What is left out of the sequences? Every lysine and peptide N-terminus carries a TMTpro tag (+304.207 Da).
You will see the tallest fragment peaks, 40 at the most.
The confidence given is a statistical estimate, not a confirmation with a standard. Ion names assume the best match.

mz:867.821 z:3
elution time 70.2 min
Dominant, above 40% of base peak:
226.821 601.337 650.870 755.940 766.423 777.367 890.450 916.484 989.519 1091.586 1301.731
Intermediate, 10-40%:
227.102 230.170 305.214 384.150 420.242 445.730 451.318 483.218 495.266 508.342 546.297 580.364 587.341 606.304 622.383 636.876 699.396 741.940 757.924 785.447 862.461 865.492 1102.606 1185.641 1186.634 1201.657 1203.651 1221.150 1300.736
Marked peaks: int(PE) = 227.102, whole tag = 305.214, b1 = 420.242, y1 = 451.318, y7^2+ = 546.297, y2 = 580.364, b5^2+ = 601.337, b6^2+ = 650.870, b7^2+ = 699.396, b8^2+ = 755.940, y4 = 766.423, y5 = 865.492, y7 = 1091.586, b5 = 1201.657, b6 = 1300.736, y9 = 1301.731
Candidates:
1) DGKYEVPLPEVGEEK [firm]
Modifications: only the fixed ones
Elemental formula: C99[13C]21H192N20[15N]6O36
Intensity explained: 48%
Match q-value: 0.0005
Source protein: 2-methylcitrate dehydratase (Bd2500, Q6MKA6)
Residues: 261-275

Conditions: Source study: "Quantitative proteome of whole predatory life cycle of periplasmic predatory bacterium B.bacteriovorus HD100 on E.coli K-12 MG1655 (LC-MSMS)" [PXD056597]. The sample was prepared from Bdellovibrio bacteriovorus HD100. Recorded for this sample: strain: HD100 and K-12 MG1655; material: cell pellet; genotype: wild type; medium: Ca/HEPES buffer. Proteins were digested with trypsin. Data acquired on Orbitrap Fusion Lumos.